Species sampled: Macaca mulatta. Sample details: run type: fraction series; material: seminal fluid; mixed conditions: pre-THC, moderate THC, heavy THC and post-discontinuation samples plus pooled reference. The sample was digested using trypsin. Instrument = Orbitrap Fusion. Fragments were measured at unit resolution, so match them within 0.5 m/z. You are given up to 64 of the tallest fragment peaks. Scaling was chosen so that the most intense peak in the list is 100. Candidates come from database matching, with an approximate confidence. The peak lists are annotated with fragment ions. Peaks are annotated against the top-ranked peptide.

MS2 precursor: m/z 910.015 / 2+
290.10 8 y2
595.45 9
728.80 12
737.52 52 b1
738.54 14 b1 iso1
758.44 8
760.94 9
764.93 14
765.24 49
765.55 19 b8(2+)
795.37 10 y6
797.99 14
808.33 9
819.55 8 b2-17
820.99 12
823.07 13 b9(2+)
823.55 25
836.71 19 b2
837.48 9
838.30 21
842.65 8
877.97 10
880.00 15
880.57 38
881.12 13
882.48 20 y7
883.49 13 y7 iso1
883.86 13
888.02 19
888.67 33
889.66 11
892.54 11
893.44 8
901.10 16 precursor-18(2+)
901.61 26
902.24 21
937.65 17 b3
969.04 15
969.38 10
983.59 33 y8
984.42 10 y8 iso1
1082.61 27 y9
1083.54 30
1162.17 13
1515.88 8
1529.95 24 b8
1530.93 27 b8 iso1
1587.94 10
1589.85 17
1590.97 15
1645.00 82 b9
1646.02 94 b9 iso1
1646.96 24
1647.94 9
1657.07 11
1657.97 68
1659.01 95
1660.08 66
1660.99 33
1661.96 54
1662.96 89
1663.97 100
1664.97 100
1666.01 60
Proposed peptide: [TMTpro]-K[TMTpro]VTSTFQEDR
How sure: very strong
Lower-ranked matches: none close
Modifications: a TMTpro tag on the N-terminus and a TMTpro tag on K1
Theoretical neutral mass: 1818.0133 Da
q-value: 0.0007
Neutral mass: 1818.015 Da
Specificity: one end was not made by the enzyme
Residues the ladder does not order: T5-E8